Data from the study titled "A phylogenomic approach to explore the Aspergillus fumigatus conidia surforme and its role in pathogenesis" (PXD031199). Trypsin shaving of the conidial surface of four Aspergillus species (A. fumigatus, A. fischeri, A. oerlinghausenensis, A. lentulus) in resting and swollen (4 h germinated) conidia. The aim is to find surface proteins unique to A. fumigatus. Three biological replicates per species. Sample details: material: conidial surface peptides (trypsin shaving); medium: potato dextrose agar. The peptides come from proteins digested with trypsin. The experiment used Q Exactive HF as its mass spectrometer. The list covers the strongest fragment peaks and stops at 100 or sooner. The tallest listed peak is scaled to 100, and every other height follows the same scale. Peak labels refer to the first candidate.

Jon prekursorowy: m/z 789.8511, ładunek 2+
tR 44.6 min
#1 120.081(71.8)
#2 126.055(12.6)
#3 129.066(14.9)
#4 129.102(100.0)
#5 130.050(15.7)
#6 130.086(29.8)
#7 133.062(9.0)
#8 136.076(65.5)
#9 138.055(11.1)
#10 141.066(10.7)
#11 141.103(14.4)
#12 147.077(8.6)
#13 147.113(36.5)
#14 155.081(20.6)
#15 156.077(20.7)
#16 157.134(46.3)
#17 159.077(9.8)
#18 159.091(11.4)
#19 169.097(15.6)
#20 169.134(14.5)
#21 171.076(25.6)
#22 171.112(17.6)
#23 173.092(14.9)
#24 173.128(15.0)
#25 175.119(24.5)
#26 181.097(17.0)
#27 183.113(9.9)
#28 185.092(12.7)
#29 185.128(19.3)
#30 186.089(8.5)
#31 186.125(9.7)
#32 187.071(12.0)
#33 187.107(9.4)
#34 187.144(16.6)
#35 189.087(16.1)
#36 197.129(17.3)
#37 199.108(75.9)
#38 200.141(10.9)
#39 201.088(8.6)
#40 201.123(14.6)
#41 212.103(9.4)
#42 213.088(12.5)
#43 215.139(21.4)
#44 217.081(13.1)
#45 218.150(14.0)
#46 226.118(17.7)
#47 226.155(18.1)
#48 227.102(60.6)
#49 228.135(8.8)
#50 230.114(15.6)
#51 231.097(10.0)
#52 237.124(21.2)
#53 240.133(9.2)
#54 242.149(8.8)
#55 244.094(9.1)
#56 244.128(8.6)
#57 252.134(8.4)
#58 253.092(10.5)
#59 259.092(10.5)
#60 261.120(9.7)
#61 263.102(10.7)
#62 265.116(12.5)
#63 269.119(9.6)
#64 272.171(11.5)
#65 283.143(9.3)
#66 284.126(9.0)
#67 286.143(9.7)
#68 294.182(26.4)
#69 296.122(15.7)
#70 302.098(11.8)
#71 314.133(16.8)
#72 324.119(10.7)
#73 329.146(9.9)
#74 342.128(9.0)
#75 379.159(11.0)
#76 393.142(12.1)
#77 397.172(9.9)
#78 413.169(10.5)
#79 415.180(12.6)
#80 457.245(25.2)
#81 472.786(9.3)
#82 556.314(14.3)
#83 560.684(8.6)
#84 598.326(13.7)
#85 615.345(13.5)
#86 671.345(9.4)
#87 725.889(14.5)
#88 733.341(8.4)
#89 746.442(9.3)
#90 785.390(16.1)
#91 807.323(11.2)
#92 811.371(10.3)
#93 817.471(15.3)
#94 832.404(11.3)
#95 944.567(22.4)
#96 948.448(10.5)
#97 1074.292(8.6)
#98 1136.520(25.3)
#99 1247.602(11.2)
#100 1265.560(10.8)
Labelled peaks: 120.081 F immonium, 129.102 y1-H2O, 130.086 y1-NH3, 136.076 Y immonium, 147.113 y1, 189.087 a2, 217.081 b2, 286.143 a3, 294.182 y2, 296.122 b3-H2O, 314.133 b3, 324.119 int(DPE-H2O), 329.146 int(NDV), 342.128 int(DPE), 379.159 int(TYN), 393.142 int(YND), 415.180 int(PEST), 457.245 y3, 556.314 y4, 671.345 y5, 785.390 y6, 948.448 y7, 1136.520 y9, 1265.560 y10
Rank 1: TDPESTYNDVYFK [0.99]
Modified residues: none
Elemental formula: C71H99N15O26
Backbone bonds with an ion: 10 of 12